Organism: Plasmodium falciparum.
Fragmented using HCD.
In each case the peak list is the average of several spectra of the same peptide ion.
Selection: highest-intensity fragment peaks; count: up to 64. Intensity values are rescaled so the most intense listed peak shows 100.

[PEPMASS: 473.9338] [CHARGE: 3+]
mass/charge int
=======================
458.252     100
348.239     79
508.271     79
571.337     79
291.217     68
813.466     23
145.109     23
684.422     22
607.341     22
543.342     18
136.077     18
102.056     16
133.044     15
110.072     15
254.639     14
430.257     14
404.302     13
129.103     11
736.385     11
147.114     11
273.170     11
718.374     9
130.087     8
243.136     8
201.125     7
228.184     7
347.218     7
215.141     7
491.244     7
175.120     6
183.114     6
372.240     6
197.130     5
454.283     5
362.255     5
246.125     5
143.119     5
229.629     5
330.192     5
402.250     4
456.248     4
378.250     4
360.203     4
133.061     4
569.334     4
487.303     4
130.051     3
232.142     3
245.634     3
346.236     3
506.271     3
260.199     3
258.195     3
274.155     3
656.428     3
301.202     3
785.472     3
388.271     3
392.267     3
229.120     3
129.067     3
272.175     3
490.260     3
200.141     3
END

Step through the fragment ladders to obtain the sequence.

The neutral mass is 1418.780 Da for the 3+ precursor at m/z 473.9338.

Reading from the C-terminal end, the y series starts at water plus a proton (19.018):
y1 291.217: +272.199 = K(+144.10)
y2 348.239: +57.022 = G
y ion 508.271: +160.032 = a gap that may be C + G (this step gives no order)
y ion 607.341: +99.070 = V
y ion 736.385: +129.044 = E
Gap between the last y ion and the whole peptide (MH+): 683.40 = a gap, not read here

In the b series, reading runs from the N-terminus and begins at a proton (1.007):
b1 273.170: +272.163 = Q with the terminal +144.10
b2 330.192: +57.022 = G
b3 458.252: +128.060 = Q
b4 571.337: +113.085 = L/I
b5 684.422: +113.085 = L/I
b6 813.466: +129.044 = E

Sequence with mass gaps: [+144.1021]-QGQLLEV[160.032]GK[+144.1021]. I and L are not distinguished.

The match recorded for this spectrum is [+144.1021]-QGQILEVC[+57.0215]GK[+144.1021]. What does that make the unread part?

160.032 = C[+57.0215] (calculated 160.031)
Peptide mass: 1418.780 Da (calculated).

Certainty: 99%
Identified fragments: 291.217: y1, 348.239: y2, 508.271: y3, 254.639: y3(2+), 607.341: y4, 736.385: y5, 273.170: b1, 330.192: b2, 458.252: b3, 571.337: b4, 684.422: b5, 813.466: b6, 490.260: y3-H2O, 491.244: y3-NH3, 246.125: y3-NH3(2+), 718.374: y5-H2O, 430.257: a3, 543.342: a4, 656.428: a5, 785.472: a6, 201.125: internal EV-CO, 215.141: internal LE-CO, 229.120: internal EV, 243.136: internal LE, 102.056: imm E, 133.044: imm C(cam), 145.109: whole tag